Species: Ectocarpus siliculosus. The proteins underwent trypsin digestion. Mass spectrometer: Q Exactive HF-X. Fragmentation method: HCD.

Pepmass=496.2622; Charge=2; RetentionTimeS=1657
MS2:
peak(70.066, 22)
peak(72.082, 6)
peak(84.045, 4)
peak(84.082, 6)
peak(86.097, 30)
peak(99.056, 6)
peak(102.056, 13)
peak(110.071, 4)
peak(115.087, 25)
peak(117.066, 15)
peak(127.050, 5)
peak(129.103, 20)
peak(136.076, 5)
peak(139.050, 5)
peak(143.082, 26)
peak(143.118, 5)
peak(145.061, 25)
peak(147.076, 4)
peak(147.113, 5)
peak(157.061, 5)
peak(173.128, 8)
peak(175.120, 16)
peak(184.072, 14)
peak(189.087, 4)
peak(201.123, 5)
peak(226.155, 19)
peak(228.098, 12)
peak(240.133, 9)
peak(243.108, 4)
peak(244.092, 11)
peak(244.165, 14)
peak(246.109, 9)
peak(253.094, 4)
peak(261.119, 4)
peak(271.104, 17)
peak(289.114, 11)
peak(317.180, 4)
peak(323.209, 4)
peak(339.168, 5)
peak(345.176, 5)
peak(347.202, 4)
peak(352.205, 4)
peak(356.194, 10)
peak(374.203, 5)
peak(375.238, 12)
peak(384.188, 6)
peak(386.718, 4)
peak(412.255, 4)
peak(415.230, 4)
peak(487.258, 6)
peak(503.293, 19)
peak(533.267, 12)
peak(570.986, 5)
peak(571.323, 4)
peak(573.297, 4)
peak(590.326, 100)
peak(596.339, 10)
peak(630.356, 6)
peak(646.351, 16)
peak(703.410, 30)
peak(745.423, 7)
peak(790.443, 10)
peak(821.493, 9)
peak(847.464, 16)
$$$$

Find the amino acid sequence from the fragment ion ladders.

The precursor at m/z 496.2622, charge 2+, has a neutral mass of 990.510 Da.

For the y series, read from the C-terminus and start from water plus a proton (19.018):
y1 175.120: +156.102 = R
y3 375.238: +200.118 = a gap that fits L/I + S, or T + V (order open)
y4 503.293: +128.055 = Q
y5 590.326: +87.033 = S
y6 703.410: +113.084 = L/I
y7 790.443: +87.033 = S
y8 847.464: +57.021 = G
Remaining mass between the last y ion and MH+: 144.05 = a gap that fits G + S (order open)

b ions in order from the N-terminus, measured from a proton (1.007):
b2 145.061: +144.054 = a gap that fits G + S (order open)
b4 289.114: +144.053 = a gap that fits G + S (order open)

Reading, N- to C-terminus: (144.054 Da)GSLSQ(200.118 Da)R (unresolved stretches are given as masses). L = Leu or Ile.

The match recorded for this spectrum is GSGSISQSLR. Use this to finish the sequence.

Gap 144.054 -> GS (144.053)
Gap 200.118 -> SL (200.116)
Its calculated mass is 990.509 Da, and the precursor gives 990.510.

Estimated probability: 0.99
Assignments: 590.33 [y5], 86.10 [imm L/I], 703.41 [y6], 145.06 [b2], 503.29 [y4], 271.10 [b4-H2O], 847.46 [y8], 175.12 [y1], 117.07 [a2], 184.07 [b3-H2O], 375.24 [y3], 289.11 [b4], 790.44 [y7], 173.13 [SI-CO internal], 487.26 [precursor-H2O++], 384.19 [b5-H2O], 345.18 [SGSI internal], 201.12 [SI internal], 127.05 [b2-H2O], 573.30 [y5-NH3], 415.23 [y8-H2O++], 84.05 [imm Q-NH3], 352.21 [y6++], 261.12 [a4], 386.72 [y7-H2O++]